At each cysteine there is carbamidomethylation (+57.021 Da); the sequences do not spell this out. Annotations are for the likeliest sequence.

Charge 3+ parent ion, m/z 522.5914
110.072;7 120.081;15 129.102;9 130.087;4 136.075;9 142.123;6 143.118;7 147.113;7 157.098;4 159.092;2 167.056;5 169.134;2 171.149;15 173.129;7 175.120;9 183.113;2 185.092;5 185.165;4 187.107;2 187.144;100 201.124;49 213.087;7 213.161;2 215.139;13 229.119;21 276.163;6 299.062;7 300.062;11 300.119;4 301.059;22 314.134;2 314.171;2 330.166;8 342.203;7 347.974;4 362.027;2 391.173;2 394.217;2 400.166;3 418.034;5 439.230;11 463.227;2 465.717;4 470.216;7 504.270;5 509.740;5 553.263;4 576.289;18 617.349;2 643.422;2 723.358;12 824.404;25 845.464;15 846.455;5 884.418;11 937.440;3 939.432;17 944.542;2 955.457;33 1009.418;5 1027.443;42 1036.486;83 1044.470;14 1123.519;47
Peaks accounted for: {"y1": 175.12, "y2": 276.16, "y3": 439.23, "y4": 576.29, "y5": 723.36, "y6": 824.40, "y7": 939.43, "y7^2": 470.22, "y8": 1036.49, "y9": 1123.52, "b2": 215.14, "b3": 330.17, "y8-18^2": 509.74, "a2": 187.14, "SP-28 internal": 157.10, "IS-28 internal": 173.13, "IS-18 internal": 183.11, "SP internal": 185.09, "IS internal": 201.12, "PD internal": 213.09, "ID internal": 229.12, "SPD internal": 300.12, "PDT internal": 314.13, "IDI internal": 342.20, "H immonium": 110.07, "F immonium": 120.08, "Y immonium": 136.08}
Peptide matches:
* TIDISPDTFHYTR (confident, 99%)
PTMs: none
Formula: C70H104N18O23
Calculated mass: 1564.7522 Da
Share of listed intensity explained: 64%
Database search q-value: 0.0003
Protein match: Aldehyde dehydrogenase (SMACR_08869, A0A8S8ZEQ2)
Precursor neutral mass: 1564.752 Da
Order taken from the database: T1-I2

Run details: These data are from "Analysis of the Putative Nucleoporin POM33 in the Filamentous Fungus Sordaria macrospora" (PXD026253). The sample is from Sordaria macrospora. The study asks which proteins interact with the putative nucleoporin POM33 in Sordaria macrospora, and whether it anchors the STRIPAK complex. TagRFP-T pulldowns from a POM33-TagRFP-T complemented deletion strain were compared with a free TagRFP-T control strain, with three biological replicates in two independent experiments, followed by label-free quantification. Sample conditions: material: mycelium; medium: biomalt maize medium (BMM), liquid; time: 3 days growth; extract: anti-TagRFP-T pulldown, in-gel tryptic digest. Proteolytic enzyme: trypsin. The measurements were made on Q Exactive HF. Charge deconvolution was applied to those fragments whose charge was readable.